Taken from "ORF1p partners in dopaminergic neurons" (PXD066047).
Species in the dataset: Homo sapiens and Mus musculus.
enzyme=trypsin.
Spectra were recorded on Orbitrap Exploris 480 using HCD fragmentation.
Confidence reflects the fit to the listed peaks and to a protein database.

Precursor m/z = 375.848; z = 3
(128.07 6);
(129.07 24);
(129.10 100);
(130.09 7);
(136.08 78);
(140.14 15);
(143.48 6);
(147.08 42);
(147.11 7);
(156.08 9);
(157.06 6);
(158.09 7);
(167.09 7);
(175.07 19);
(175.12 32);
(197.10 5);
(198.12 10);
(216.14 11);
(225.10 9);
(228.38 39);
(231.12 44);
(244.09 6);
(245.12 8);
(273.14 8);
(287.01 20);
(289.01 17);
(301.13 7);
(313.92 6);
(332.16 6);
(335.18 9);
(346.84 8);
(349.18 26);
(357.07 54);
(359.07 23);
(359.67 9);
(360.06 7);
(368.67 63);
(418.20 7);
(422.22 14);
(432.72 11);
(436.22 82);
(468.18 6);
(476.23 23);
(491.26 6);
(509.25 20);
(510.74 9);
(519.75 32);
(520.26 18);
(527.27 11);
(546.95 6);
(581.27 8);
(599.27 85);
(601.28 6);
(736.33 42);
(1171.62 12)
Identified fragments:
- 175.12: y1 +R
- 349.18: y3 +SS
- 436.22: y4 +S
- 599.27: y5 +Y
- 736.33: y6 +H
- 368.67: y6^2+
- 432.72: y7^2+ +K
- 476.23: y8^2+ +S
- 519.75: y9^2+ +S
- 346.84: y9^3+
- 175.07: b2 +SS
- 158.09: y1-NH3
- 245.12: y2-NH3
- 332.16: y3-NH3
- 418.20: y4-H2O
- 581.27: y5-H2O
- 359.67: y6-H2O^2+
- 510.74: y9-H2O^2+
- 157.06: b2-H2O
- 244.09: b3-H2O
- 509.25: b5-H2O
- 147.08: a2
- 198.12: int SK-H2O
- 216.14: int SK
- 136.08: immonium Y
Candidate peptides:
1) SSSKHYSSSR (99%)
Mods: none | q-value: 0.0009 | Protein match: Keratin, type I cytoskeletal 10 (KRT10, P13645) | Residues: 6-15 | Measured neutral mass: 1124.522 Da | Termini: one end was not made by the enzyme | Residues the ladder does not order: none